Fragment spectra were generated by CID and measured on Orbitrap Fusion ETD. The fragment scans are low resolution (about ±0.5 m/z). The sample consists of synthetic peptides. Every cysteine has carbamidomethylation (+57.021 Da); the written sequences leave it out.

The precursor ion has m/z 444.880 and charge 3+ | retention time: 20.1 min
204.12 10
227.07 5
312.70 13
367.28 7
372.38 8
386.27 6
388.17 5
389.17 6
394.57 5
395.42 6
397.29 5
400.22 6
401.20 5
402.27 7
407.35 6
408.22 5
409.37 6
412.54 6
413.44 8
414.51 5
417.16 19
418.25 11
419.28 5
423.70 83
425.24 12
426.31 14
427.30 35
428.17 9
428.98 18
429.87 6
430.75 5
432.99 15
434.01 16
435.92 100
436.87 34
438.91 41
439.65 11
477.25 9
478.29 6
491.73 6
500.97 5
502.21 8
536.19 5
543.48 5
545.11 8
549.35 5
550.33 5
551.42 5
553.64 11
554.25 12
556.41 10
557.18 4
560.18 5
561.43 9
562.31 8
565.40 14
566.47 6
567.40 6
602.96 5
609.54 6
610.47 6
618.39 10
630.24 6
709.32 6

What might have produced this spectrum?
PELHM[+15.9949]FQTEGK
Probability: 99%

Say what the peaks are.
204.12 → y2
434.01 → y4
709.32 → y6
428.98 → y7(2+)
554.25 → y9(2+)
618.39 → y10(2+)
227.07 → b2
477.25 → b4
312.70 → b5(2+)
565.40 → b9(2+)
417.16 → y4-NH3
556.41 → b9-H2O(2+)
438.91 → precursor-H2O(3+)

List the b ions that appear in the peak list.
b2, b4, b5 and b9.